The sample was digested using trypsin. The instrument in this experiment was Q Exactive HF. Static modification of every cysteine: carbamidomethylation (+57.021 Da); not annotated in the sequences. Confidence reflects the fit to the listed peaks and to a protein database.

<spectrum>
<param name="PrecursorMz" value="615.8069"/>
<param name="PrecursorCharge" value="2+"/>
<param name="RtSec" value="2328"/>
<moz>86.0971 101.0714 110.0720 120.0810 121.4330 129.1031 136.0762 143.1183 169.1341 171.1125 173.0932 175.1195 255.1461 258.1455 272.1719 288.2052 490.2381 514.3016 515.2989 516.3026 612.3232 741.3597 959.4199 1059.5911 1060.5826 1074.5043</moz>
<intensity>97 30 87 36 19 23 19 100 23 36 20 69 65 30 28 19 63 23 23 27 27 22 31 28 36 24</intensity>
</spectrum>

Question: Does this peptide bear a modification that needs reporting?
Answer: Modifications to report: none.

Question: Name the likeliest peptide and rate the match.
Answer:
#1 RAFDEGPWPR | 0.99

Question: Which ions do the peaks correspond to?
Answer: [(175.1195, "y1"), (272.1719, "y2"), (612.3232, "y5"), (741.3597, "y6"), (1074.5043, "y9"), (490.2381, "b4"), (959.4199, "b8"), (255.1461, "y2-NH3"), (120.0810, "Imm-F")]

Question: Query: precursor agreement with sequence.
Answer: m/z (calc) = 615.8044; error = +4.1 ppm.

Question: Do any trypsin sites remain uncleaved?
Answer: 1: after R1.

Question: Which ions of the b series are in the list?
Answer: b4 and b8.

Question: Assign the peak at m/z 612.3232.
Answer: Ion y5 is the peak at m/z 612.3232: the last 5 residues (GPWPR), charge 1+.